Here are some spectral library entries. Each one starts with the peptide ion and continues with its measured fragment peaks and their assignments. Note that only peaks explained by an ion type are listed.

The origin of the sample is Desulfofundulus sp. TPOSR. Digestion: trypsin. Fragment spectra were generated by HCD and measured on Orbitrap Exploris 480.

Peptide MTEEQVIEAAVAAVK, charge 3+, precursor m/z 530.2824
102.056 (222) [immonium E]
104.054 (125) [immonium M]
147.114 (102) [y1]
205.101 (107) [a2]
215.139 (65) [IE-CO internal]
233.100 (79) [b2]
243.135 (101) [IE internal]
246.182 (131) [y2]
258.109 (106) [EQ internal]
272.128 (73) [EAA internal]
313.191 (107) [AAVA internal]
317.219 (142) [y3]
344.131 (75) [b3-H2O]
388.258 (372) [y4]
473.176 (67) [b4-H2O]
487.327 (265) [y5]
491.184 (174) [b4]
558.362 (359) [y6]
601.237 (107) [b5-H2O]
619.239 (520) [b5]
629.401 (568) [y7]
700.302 (161) [b6-H2O]
701.281 (106) [b6-NH3]
718.309 (479) [b6]
740.438 (131) [y8-H2O]
758.444 (1000) [y8]
871.528 (240) [y9]
Estimated probability: 99%

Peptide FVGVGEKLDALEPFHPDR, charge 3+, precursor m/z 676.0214
102.056 (150) [immonium E]
110.072 (225) [immonium H]
120.081 (852) [immonium F]
175.120 (218) [y1]
217.135 (64) [PF-CO internal]
219.150 (908) [a2]
245.130 (45) [PF internal]
247.145 (318) [b2]
262.632 (114) [y4++]
304.168 (204) [b3]
315.166 (58) [GEK internal]
382.187 (69) [PFH internal]
384.695 (388) [y6++]
387.200 (423) [y3]
428.250 (71) [GEKL internal]
440.210 (128) [y7-H2O++]
449.214 (46) [y7++]
524.261 (183) [y4]
593.972 (83) [y16+++]
671.326 (128) [y5]
699.379 (79) [b7-H2O]
719.375 (60) [y12++]
719.878 (85) [y12++ isotope]
768.383 (1000) [y6]
812.411 (168) [y14++]
812.916 (184) [y14++ isotope]
879.421 (47) [y7-H2O]
890.464 (550) [y16++]
897.428 (241) [y7]
939.983 (73) [y17++]
1010.502 (94) [y8]
1016.548 (141) [b10]
1081.537 (129) [y9]
1129.624 (103) [b11]
1196.577 (151) [y10]
1258.677 (131) [b12]
1309.671 (126) [y11]
Estimated probability: 99%

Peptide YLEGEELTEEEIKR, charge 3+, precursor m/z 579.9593
102.056 (124) [immonium E]
136.076 (1000) [immonium Y]
159.077 (31) [EG-CO internal]
169.061 (41) [EG-H2O internal]
175.120 (177) [y1]
187.072 (123) [EG internal]
197.129 (51) [LT-H2O internal]
215.140 (125) [LT internal]
231.098 (26) [TE internal]
241.083 (56) [EE-H2O internal]
243.135 (73) [LE internal]
249.161 (752) [a2]
259.094 (34) [EE internal]
277.156 (183) [b2]
298.104 (86) [EGE-H2O internal]
303.215 (57) [y2]
316.116 (129) [EGE internal]
406.202 (33) [b3]
416.299 (68) [y3]
429.199 (31) [LEGE internal]
445.158 (65) [EGEE internal]
452.741 (63) [y7++]
509.285 (63) [y8++]
545.343 (97) [y4]
564.802 (57) [y9-H2O++]
573.806 (82) [y9++]
629.325 (29) [y10-H2O++]
638.323 (44) [y10++]
657.828 (30) [y11-H2O++]
666.838 (219) [y11++]
674.385 (202) [y5]
722.354 (258) [y12-H2O++]
731.359 (305) [y12++]
785.417 (30) [y6-H2O]
787.901 (99) [y13++]
803.430 (268) [y6]
904.478 (640) [y7]
1017.561 (232) [y8]
1146.611 (115) [y9]
1332.679 (37) [y11]
Estimated probability: 99%